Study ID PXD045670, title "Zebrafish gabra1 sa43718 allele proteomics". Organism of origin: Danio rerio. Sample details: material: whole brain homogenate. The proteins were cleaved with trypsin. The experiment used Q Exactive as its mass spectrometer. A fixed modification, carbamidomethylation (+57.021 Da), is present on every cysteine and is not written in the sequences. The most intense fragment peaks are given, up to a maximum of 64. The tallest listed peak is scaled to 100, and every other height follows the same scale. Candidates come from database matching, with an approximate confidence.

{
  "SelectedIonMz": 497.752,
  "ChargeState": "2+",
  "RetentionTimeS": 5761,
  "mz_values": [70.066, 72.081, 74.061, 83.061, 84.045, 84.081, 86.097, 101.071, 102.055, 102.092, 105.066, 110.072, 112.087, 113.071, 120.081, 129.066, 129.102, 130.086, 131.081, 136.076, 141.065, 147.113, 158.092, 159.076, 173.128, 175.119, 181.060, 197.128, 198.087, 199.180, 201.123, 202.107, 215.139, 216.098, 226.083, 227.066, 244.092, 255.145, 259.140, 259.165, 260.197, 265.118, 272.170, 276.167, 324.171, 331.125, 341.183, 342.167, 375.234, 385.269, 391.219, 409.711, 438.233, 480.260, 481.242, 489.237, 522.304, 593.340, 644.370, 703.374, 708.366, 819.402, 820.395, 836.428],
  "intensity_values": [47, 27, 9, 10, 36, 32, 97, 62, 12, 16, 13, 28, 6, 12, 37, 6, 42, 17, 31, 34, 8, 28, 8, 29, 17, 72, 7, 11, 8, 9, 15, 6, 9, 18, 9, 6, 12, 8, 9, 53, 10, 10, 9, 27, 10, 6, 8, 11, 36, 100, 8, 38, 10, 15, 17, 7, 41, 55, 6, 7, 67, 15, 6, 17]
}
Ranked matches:
1) ASQDAFVTR	99%
Chemical formula: C42H67N13O15 | Monoisotopic mass: 993.4880 Da | Explained intensity: 44% | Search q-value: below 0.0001 | Species: Danio rerio | Order not shown by the fragments: A1-S2
What each peak is: imm. V = 72.081, imm. T = 74.061, imm. Q-17 = 84.045, imm. Q = 101.071, imm. R-17 = 112.087, imm. F = 120.081, a2 = 131.081, b2-18 = 141.065, y1-17 = 158.092, b2 = 159.076, y1 = 175.119, a3 = 259.140, y2 = 276.167, SQD internal = 331.125, y3 = 375.234, y7-18^2 = 409.711, prec-17^2 = 489.237, y4 = 522.304, y5 = 593.340, y6 = 708.366, y7-17 = 819.402, y7 = 836.428